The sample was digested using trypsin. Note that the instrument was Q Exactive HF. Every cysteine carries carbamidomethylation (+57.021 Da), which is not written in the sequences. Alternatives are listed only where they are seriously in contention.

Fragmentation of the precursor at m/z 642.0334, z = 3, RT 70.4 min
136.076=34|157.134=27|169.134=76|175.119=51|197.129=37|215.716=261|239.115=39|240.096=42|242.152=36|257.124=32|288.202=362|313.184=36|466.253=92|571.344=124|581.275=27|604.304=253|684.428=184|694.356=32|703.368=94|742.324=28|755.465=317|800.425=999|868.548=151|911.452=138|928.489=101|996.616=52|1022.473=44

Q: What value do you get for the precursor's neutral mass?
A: 1923.078 Da, i.e. (m/z − 1.00728) × 3.

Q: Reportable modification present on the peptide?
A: No, none.

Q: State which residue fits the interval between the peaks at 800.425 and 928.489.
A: The spacing of 128.064 matches glutamine (Q), whose residue mass is 128.059.

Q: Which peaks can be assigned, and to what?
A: 800.425 [y7+], 288.202 [y2+], 755.465 [b7+], 604.304 [y5+], 684.428 [b6+], 868.548 [b8+], 911.452 [y8-NH3+], 571.344 [b5+], 928.489 [y8+], 703.368 [y6+], 169.134 [internal PV-CO], 996.616 [b9+], 175.119 [y1+], 197.129 [internal PV], 313.184 [internal ALQ], 242.152 [internal LQ], 257.124 [internal QQ]

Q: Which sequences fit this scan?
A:
  KSLEIIALQQPVSNDLR (prob. 99%)

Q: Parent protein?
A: Phosphate-specific transport system accessory protein PhoU (phoU, A0AAX1K416), residues 63 to 79.

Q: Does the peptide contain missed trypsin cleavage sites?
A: 1, after K1.

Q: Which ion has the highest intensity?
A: Peak m/z 800.425 -> y7+: the last 7 residues (PVSNDLR), charge 1+.

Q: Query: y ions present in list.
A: y1, y2, y5, y6, y7 and y8.